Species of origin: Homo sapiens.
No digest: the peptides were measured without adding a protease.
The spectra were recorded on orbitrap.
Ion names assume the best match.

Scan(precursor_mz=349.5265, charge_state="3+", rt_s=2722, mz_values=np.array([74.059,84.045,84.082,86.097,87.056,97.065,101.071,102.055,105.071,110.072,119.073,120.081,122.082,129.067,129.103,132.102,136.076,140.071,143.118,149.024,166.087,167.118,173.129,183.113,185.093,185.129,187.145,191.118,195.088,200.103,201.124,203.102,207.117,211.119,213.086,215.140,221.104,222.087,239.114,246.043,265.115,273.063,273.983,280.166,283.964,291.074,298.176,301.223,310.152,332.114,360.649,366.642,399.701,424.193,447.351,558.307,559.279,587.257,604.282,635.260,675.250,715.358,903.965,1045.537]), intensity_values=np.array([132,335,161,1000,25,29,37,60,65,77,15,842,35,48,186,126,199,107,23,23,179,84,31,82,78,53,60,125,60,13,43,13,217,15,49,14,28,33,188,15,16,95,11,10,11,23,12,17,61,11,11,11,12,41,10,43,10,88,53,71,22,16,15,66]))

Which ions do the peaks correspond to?
74.06 (a1+), 84.08 (Imm-K-NH3), 86.10 (Imm-L/I), 87.06 (Imm-N), 110.07 (Imm-H), 132.10 (y1+), 136.08 (Imm-Y), 211.12 (a2+), 215.14 (y2-H2O+), 221.10 (b2-H2O+), 239.11 (b2+), 310.15 (b3+), 424.19 (b4+), 587.26 (b5+), 715.36 (b6+)

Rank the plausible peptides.
THANYKVTL (confidence 99%)

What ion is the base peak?
Identity of m/z 86.097: Imm-L/I - the immonium ion of leucine or isoleucine.

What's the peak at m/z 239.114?
m/z 239.114 is labelled b2+, which refers to the first 2 residues (TH), charge 1+.